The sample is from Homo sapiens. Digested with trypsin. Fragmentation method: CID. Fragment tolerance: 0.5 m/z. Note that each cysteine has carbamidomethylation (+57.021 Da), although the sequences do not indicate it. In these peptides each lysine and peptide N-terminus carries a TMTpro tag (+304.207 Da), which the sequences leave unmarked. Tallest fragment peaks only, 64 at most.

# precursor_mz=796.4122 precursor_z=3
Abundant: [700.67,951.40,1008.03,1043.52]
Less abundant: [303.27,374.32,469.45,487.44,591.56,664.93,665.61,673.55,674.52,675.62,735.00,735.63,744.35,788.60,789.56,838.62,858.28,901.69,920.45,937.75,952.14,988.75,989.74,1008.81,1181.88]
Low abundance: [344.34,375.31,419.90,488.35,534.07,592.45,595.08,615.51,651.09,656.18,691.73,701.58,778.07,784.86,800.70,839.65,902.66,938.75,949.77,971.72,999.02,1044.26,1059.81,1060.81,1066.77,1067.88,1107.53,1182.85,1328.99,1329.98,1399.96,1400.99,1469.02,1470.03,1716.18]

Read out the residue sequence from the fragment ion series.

With m/z 796.4122 and charge 3+, the precursor has a neutral mass of 2386.215 Da.

y ions, from the C-terminus, starting at water plus a proton (19.018):
y2 303.27: +284.25 = a gap consistent with F + H, or H + M(+15.99), or Q + R
y3 374.32: +71.05 = A
y4 487.44: +113.12 = L/I
y5 673.55: +186.11 = W
y6 788.60: +115.05 = D
y7 901.69: +113.09 = L/I
y8 988.75: +87.06 = S
y9 1059.81: +71.06 = A
MH+ minus the last y ion: 1327.41 = an unread stretch

b ladder as read from the N-terminus, with a proton (1.007) as the base:
b ion 675.62: +674.61 = an unread stretch
b ion 838.62: +163.00 = Y
b ion 937.75: +99.13 = V
b ion 1066.77: +129.02 = E
b ion 1181.88: +115.11 = D
b ion 1328.99: +147.11 = F
b ion 1399.96: +70.97 = A

Reading, N- to C-terminus: [674.61 Da]YVEDFASLDWLA[284.25 Da] (unresolved stretches are given as masses). Mass does not tell L from I, so L stands for either.

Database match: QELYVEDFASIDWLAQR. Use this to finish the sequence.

[TMTpro]-QEL accounts for the 674.61 gap (calc. 674.392).
QR accounts for the 284.25 gap (calc. 284.160).
Peptide mass: 2386.213 Da (calculated).

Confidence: very strong
Peak labels: 700.67 is b9++; 951.40 is b13++; 1043.52 is b15++; 664.93 is b8++; 374.32 is y3; 788.60 is y6; 988.75 is y8; 591.56 is b7++; 735.00 is b10-H2O++; 744.35 is b10++; 487.44 is y4; 469.45 is y4-H2O or b5++; 937.75 is b5; 838.62 is b4; 989.74 is y8 isotope; 673.55 is y5; 1181.88 is b7; 303.27 is y2; 858.28 is b12++; 789.56 is y6 isotope; 901.69 is y7; 675.62 is b3; 674.52 is y5 isotope; 1066.77 is b6; 1182.85 is b7 isotope; 534.07 is b6++; 1059.81 is y9; 938.75 is b5 isotope; 839.65 is b4 isotope; 419.90 is b4++; 1399.96 is b9; 375.31 is y3 isotope; 1067.88 is b6 isotope; 1060.81 is y9 isotope; 691.73 is b9-H2O++; 1400.99 is b9 isotope; 971.72 is y8-NH3; 902.66 is y7 isotope; 488.35 is y4 isotope; 1328.99 is b8; 800.70 is b11++; 1329.98 is b8 isotope; 595.08 is y10-H2O++; 656.18 is b8-H2O++